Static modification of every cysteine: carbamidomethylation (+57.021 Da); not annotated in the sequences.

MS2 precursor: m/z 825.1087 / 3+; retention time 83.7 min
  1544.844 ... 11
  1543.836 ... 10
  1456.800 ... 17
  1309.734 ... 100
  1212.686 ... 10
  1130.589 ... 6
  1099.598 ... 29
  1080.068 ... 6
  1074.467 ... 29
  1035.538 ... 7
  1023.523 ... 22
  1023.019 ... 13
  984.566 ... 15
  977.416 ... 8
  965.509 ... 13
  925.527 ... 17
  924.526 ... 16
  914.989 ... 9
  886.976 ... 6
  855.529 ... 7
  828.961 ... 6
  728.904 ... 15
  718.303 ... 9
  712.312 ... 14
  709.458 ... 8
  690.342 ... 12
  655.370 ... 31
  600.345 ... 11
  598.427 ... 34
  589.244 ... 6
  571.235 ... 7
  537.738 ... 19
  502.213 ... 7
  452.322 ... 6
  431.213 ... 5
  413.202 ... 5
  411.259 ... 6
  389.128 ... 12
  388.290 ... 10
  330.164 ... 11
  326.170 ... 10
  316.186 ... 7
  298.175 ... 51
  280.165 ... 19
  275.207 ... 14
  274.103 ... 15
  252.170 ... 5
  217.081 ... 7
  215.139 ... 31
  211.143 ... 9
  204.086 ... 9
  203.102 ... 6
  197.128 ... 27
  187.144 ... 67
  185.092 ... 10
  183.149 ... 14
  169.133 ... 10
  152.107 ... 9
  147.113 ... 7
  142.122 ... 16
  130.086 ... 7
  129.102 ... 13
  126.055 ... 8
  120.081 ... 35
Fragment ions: 147.113 is y1; 275.207 is y2; 388.290 is y3; 598.427 is y5; 855.529 is y7; 984.566 is y8; 1099.598 is y9; 1212.686 is y10; 1309.734 is y11; 655.370 is y11^2; 1456.800 is y12; 728.904 is y12^2; 1543.836 is y13; 828.961 is y14^2; 914.989 is y16^2; 965.509 is y17^2; 1023.019 is y18^2; 215.139 is b2; 316.186 is b3; 129.102 is y1-18; 130.086 is y1-17; 709.458 is y6-17; 197.128 is b2-18; 298.175 is b3-18; 411.259 is b4-18; 187.144 is a2; 183.149 is internal PI-28; 185.092 is internal TT-18; 203.102 is internal TT; 211.143 is internal PI; 217.081 is internal DT; 274.103 is internal DTG; 326.170 is internal PID; 330.164 is internal TLD; 389.128 is internal DTGD; 431.213 is internal TTLD; 452.322 is internal PILK; 712.312 is internal PIDEEQ; 120.081 is imm F; 1023.523 is y18^2 M+1; 1544.844 is y13 M+1
Assignment: LTTLDTGDLSFPIDEEQPILKK
Conf.: 99%
PTMs: none
Explained intensity: 75%
Bonds covered: 17 of 21
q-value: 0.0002
Species: Saccharomyces cerevisiae
Measured neutral mass: 2472.304 Da
Stretches of unproven order: L1-T2, G7-D8, E16-Q17, P18-I19

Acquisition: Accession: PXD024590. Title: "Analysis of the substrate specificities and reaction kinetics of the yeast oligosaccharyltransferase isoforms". Sample species: Saccharomyces cerevisiae. The study compares the two isoforms of the yeast oligosaccharyltransferase complex, containing either Ost3p or Ost6p, purified from engineered strains that express only one isoform. Mass spectrometry of the purified complexes measured glycosylation site occupancy (after EndoH treatment) and site-specific glycan profiles on the complex glycoproteins Stt3p, Wbp1p and Ost1p. Kinetic assays with synthetic peptides and lipid-linked oligosaccharides were done separately by UPLC. Sample details: strain: BY4742 derivative; material: purified oligosaccharyltransferase complex; genotype: OST3 complex only (ost6 deletion, OST3 overexpression, OST4-1D4 tag); extract: tryptic peptides, EndoH deglycosylated. The proteins had been digested by trypsin. MS instrument: Q Exactive | fragmentation: HCD.